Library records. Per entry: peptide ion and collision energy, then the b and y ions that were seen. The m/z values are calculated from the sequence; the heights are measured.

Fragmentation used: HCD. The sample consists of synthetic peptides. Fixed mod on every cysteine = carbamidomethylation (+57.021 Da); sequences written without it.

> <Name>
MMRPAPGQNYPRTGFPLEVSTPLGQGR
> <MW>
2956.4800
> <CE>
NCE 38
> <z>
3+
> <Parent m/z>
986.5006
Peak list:
175.119 (int. 55.8) (y_1)
417.220 (int. 20.3) (y_4)
419.189 (int. 51.0) (b_3)
587.279 (int. 16.2) (b_5)
627.346 (int. 32.9) (y_12 2+)
627.357 (int. 32.9) (y_6)
700.340 (int. 20.8) (b_12 2+)
779.374 (int. 14.1) (b_14 2+)
815.437 (int. 35.9) (y_8)
852.909 (int. 31.9) (b_15 2+)
906.492 (int. 14.8) (y_17 2+)
914.505 (int. 35.5) (y_9)
983.455 (int. 29.0) (b_9)
1022.498 (int. 31.6) (b_18 2+)
1043.548 (int. 16.1) (y_10)
1186.111 (int. 27.5) (y_22 2+)
1253.685 (int. 48.8) (y_12)
1270.156 (int. 100.0) (y_24 2+)
1271.141 (int. 37.6) (b_23 2+)
1457.775 (int. 20.2) (y_14)

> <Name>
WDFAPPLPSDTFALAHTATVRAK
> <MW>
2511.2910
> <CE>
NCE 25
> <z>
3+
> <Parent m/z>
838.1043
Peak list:
147.113 (int. 0.4) (y_1)
302.114 (int. 10.8) (b_2)
442.259 (int. 0.3) (y_8 2+)
449.182 (int. 18.4) (b_3)
520.219 (int. 14.4) (b_4)
574.367 (int. 0.3) (y_5)
617.272 (int. 1.9) (b_5)
643.372 (int. 0.3) (y_12 2+)
645.404 (int. 0.5) (y_6)
693.896 (int. 0.4) (y_13 2+)
746.452 (int. 0.7) (y_7)
827.409 (int. 1.8) (b_7)
843.452 (int. 6.9) (y_16 2+)
883.511 (int. 0.6) (y_8)
899.994 (int. 1.1) (y_17 2+)
948.521 (int. 10.5) (y_18 2+)
954.548 (int. 0.5) (y_9)
997.047 (int. 100.0) (y_19 2+)
1032.565 (int. 8.5) (y_20 2+)
1106.100 (int. 3.8) (y_21 2+)
1163.613 (int. 1.7) (y_22 2+)
1386.785 (int. 0.5) (y_13)
1685.897 (int. 0.5) (y_16)

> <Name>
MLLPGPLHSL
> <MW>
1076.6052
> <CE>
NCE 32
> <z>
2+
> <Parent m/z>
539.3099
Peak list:
110.071 (int. 2.2) (H immonium)
132.102 (int. 3.8) (y_1)
219.134 (int. 3.6) (y_2)
245.132 (int. 74.3) (b_2)
356.193 (int. 13.9) (y_3)
358.216 (int. 10.4) (b_3)
360.706 (int. 33.8) (y_7 2+)
417.248 (int. 8.2) (y_8 2+)
566.330 (int. 10.0) (y_5)
623.351 (int. 15.1) (y_6)
720.404 (int. 100.0) (y_7)
833.488 (int. 13.7) (y_8)
946.572 (int. 1.2) (y_9)

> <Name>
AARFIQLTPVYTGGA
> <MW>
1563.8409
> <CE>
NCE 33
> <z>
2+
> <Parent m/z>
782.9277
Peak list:
143.081 (int. 1.1) (b_2)
147.076 (int. 16.3) (y_2)
204.098 (int. 19.1) (y_3)
299.183 (int. 5.3) (b_3)
305.146 (int. 24.5) (y_4)
400.742 (int. 2.3) (b_7 2+)
446.251 (int. 4.8) (b_4)
451.266 (int. 13.7) (b_8 2+)
468.209 (int. 23.6) (y_5)
499.793 (int. 12.9) (b_9 2+)
549.327 (int. 4.9) (b_10 2+)
559.335 (int. 9.3) (b_5)
664.330 (int. 29.0) (y_7)
681.382 (int. 2.4) (b_12 2+)
687.394 (int. 17.1) (b_6)
765.378 (int. 5.8) (y_8)
800.478 (int. 26.2) (b_7)
901.525 (int. 100.0) (b_8)
1097.647 (int. 63.6) (b_10)
1260.710 (int. 26.8) (b_11)
1361.758 (int. 5.3) (b_12)

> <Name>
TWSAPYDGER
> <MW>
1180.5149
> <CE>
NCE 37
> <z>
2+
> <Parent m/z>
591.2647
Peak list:
175.119 (int. 66.8) (y_1)
288.134 (int. 40.5) (b_2)
361.183 (int. 74.7) (y_3)
368.667 (int. 14.3) (y_6 2+)
476.210 (int. 9.4) (y_4)
736.326 (int. 77.7) (y_6)
807.363 (int. 23.8) (y_7)
894.395 (int. 100.0) (y_8)

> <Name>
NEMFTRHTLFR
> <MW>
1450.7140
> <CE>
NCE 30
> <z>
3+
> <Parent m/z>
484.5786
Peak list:
175.119 (int. 13.0) (y_1)
244.093 (int. 28.1) (b_2)
322.187 (int. 1.8) (y_2)
415.243 (int. 2.2) (y_6 2+)
435.271 (int. 6.0) (y_3)
465.767 (int. 18.3) (y_7 2+)
536.319 (int. 10.2) (y_4)
539.301 (int. 74.6) (y_8 2+)
604.821 (int. 100.0) (y_9 2+)
669.343 (int. 32.4) (y_10 2+)

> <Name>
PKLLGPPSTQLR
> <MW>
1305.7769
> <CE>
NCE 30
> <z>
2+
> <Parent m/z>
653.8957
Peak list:
175.119 (int. 5.5) (y_1)
226.155 (int. 40.2) (b_2)
339.239 (int. 35.8) (b_3)
399.727 (int. 4.4) (y_7 2+)
428.238 (int. 0.9) (y_8 2+)
452.323 (int. 20.8) (b_4)
509.345 (int. 18.9) (b_5)
541.322 (int. 0.8) (y_10 2+)
604.341 (int. 1.0) (y_5)
605.369 (int. 18.3) (y_11 2+)
701.394 (int. 7.6) (y_6)
798.447 (int. 65.8) (y_7)
855.468 (int. 100.0) (y_8)
968.552 (int. 55.3) (y_9)
1081.636 (int. 50.7) (y_10)
1209.731 (int. 1.2) (y_11)

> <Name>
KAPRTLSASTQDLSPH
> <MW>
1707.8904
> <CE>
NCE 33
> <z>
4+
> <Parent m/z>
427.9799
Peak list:
156.077 (int. 100.0) (y_1)
200.139 (int. 4.4) (b_2)
227.126 (int. 1.4) (y_4 2+)
227.150 (int. 0.4) (b_4 2+)
253.130 (int. 51.9) (y_2)
277.674 (int. 0.3) (b_5 2+)
284.640 (int. 0.4) (y_5 2+)
334.216 (int. 2.0) (b_6 2+)
340.162 (int. 17.4) (y_3)
377.732 (int. 9.1) (b_7 2+)
399.193 (int. 0.8) (y_7 2+)
413.251 (int. 11.6) (b_8 2+)
453.246 (int. 6.3) (y_4)
456.767 (int. 9.9) (b_9 2+)
507.291 (int. 3.6) (b_10 2+)
527.606 (int. 0.4) (y_15 3+)
568.273 (int. 10.8) (y_5)
571.320 (int. 0.8) (b_11 2+)
628.833 (int. 1.6) (b_12 2+)
667.425 (int. 1.0) (b_6)
754.457 (int. 1.2) (b_7)
825.494 (int. 3.0) (b_8)
912.526 (int. 1.6) (b_9)
1013.574 (int. 0.4) (b_10)